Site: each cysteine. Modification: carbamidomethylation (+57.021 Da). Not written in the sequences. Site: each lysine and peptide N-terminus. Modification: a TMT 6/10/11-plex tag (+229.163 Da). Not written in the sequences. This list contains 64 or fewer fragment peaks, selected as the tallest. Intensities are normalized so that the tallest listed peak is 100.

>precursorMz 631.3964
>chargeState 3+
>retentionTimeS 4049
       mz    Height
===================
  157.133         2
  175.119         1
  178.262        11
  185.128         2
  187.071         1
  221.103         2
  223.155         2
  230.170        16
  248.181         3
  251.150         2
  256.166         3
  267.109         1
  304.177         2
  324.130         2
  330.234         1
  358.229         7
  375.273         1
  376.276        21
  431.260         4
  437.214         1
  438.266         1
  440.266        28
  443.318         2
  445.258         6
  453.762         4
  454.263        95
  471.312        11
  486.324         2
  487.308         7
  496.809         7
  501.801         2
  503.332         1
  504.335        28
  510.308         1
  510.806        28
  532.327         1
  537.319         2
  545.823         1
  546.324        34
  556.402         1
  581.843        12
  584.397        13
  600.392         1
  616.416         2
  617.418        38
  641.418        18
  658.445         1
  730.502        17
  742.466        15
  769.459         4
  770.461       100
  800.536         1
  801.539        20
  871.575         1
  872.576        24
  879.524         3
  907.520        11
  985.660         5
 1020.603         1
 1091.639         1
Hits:
#1 QLLGEHLAAILQK	high
Monoisotopic mass: 1891.1661 Da
Mass error: +0.7 ppm
Intensity explained: 88%
Bonds covered: 12 of 12
Precursor neutral mass: 1891.167 Da
Stretches of unproven order: none
Labelled peaks: 157.13 = LA-CO internal; 185.13 = LA internal; 187.07 = GE internal; 223.16 = HL-CO internal; 230.17 = cleaved tag; 251.15 = HL internal; 256.17 = LAA internal; 267.11 = EH internal; 324.13 = GEH internal; 330.23 = a1; 358.23 = b1; 376.28 = y1; 437.21 = LGEH internal; 443.32 = a2; 445.26 = b6-H2O²⁺; 454.26 = b6²⁺; 471.31 = b2; 486.32 = y2-H2O; 487.31 = y2-NH3; 501.80 = b7-H2O²⁺; 504.34 = y2; 510.81 = b7²⁺; 537.32 = b8-H2O²⁺; 546.32 = b8²⁺; 556.40 = a3; 581.84 = b9²⁺; 584.40 = b3; 600.39 = y3-NH3; 617.42 = y3; 641.42 = b4; 730.50 = y4; 742.47 = a5; 770.46 = b5; 801.54 = y5; 872.58 = y6; 879.52 = a6; 907.52 = b6; 985.66 = y7; 1020.60 = b7; 1091.64 = b8

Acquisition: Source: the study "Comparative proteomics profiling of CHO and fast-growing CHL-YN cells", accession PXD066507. Sample: Cricetulus griseus. Sample conditions: tmt channels: CHO-K1-IgG cells, CHL-YN-IgG cells, lung tissue (triplicates); fraction: 23. The peptides come from proteins digested with trypsin. Fragmentation was carried out by HCD, with Orbitrap Fusion Lumos as the instrument.